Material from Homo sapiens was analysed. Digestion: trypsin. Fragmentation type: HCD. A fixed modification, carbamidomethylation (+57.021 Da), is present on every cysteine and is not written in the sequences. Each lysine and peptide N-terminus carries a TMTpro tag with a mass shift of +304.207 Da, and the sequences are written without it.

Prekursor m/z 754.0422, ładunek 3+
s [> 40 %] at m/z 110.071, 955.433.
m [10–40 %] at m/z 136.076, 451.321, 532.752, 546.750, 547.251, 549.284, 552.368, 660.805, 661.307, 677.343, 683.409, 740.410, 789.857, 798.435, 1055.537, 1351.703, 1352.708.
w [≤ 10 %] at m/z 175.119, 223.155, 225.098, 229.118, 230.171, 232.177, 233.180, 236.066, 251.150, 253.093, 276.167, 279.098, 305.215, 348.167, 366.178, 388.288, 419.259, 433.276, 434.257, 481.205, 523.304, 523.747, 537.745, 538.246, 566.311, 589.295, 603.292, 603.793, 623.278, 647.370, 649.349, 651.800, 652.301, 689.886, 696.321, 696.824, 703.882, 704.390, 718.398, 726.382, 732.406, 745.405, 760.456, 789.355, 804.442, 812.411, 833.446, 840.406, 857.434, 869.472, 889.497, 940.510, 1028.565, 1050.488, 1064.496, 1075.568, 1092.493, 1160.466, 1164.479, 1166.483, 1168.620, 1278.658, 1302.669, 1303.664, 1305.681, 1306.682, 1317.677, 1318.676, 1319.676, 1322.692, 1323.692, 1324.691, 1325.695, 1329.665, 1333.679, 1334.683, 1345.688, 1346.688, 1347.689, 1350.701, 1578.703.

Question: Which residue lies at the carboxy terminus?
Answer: K (lysine).

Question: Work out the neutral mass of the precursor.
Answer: Using (m/z − 1.00728) × 3, the mass is 2259.105 Da.

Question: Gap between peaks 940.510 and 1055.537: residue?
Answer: For a gap of 115.027, the match is aspartate (D), with residue mass 115.027.

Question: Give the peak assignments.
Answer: 110.07 (immonium H) | 136.08 (immonium Y) | 223.16 (int(HL-CO)) | 225.10 (int(DH-CO)) | 229.12 (int(LD)) | 251.15 (int(HL)) | 253.09 (int(DH)) | 279.10 (int(YD)) | 305.22 (intact tag) | 366.18 (int(DHL)) | 434.26 (b1) | 451.32 (y1) | 481.21 (int(DHLD)) | 537.75 (b6-H2O(2+)) | 546.75 (b6(2+)) | 547.25 (b6(2+)+i) | 549.28 (b2) | 552.37 (y2) | 603.29 (b7(2+)) | 649.35 (a3) | 651.80 (b8-H2O(2+)) | 660.81 (b8(2+)) | 661.31 (b8(2+)+i) | 677.34 (b3) | 683.41 (y3) | 696.32 (b9(2+)) | 789.36 (b11(2+)) | 798.44 (y4) | 812.41 (a4) | 840.41 (b4) | 869.47 (y5) | 940.51 (y6) | 955.43 (b5) | 1055.54 (y7) | 1064.50 (a6) | 1092.49 (b6) | 1168.62 (y8) | 1305.68 (y9) | 1306.68 (y9+i)

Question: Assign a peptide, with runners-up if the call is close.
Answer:
1. EDQYDHLDAADMTK (0.99)

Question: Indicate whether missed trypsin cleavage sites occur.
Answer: No, none.

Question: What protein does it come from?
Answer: Heat shock 70 kDa protein 4 (HSPA4, P34932), residues 720 to 733.